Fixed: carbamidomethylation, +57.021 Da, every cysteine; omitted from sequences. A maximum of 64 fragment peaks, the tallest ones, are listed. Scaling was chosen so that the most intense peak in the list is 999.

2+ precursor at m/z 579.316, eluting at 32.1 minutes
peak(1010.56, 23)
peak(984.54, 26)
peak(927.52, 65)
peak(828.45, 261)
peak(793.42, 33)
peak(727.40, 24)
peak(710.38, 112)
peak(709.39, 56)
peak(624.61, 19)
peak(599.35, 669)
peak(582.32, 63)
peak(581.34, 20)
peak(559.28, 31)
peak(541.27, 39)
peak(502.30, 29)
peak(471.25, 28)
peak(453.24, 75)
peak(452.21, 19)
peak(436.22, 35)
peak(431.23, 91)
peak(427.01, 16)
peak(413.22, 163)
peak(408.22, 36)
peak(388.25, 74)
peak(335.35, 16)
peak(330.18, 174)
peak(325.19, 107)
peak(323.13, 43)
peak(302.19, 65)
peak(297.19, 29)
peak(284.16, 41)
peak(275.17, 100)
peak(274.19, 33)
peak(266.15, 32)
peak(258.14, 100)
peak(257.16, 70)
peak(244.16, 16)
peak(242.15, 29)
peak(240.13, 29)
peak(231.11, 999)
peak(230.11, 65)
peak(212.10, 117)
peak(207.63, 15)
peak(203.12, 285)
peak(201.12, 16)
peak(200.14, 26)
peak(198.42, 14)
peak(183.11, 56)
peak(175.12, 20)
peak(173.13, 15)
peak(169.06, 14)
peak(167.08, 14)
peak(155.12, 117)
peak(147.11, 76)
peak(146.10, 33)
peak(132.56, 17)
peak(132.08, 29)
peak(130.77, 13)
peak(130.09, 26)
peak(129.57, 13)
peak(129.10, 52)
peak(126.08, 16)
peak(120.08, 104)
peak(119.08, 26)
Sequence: (+26)-FGVTQPNIQK (confidence 0.90)
Explained intensity: 83%
Bonds covered: 9 of 9
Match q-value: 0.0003
Taxon: Flavobacterium johnsoniae
Neutral mass: 1156.617 Da
Residues the ladder does not order: none
Peak labels: 120.08 immonium F | 129.10 y(1)-H2O | 130.09 y(1)-NH3 | 146.10 a(1) | 147.11 y(1) | 173.13 VT-CO internal | 183.11 VT-H2O internal | 201.12 VT internal | 203.12 a(2) | 212.10 PN internal | 230.11 TQ internal | 231.11 b(2) | 242.15 IQ internal | 257.16 y(2)-H2O | 258.14 y(2)-NH3 | 275.17 y(2) | 302.19 a(3) | 325.19 PNI internal | 330.18 b(3) | 388.25 y(3) | 413.22 b(4)-H2O | 431.23 b(4) | 453.24 QPNI internal | 502.30 y(4) | 541.27 b(5)-H2O | 559.28 b(5) | 582.32 y(5)-NH3 | 599.35 y(5) | 710.38 y(6)-NH3 | 727.40 y(6) | 828.45 y(7) | 927.52 y(8) | 984.54 y(9)

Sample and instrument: The sample is from Flavobacterium johnsoniae UW101. Enzyme used for proteolysis: trypsin. Recorded on Orbitrap Fusion Lumos.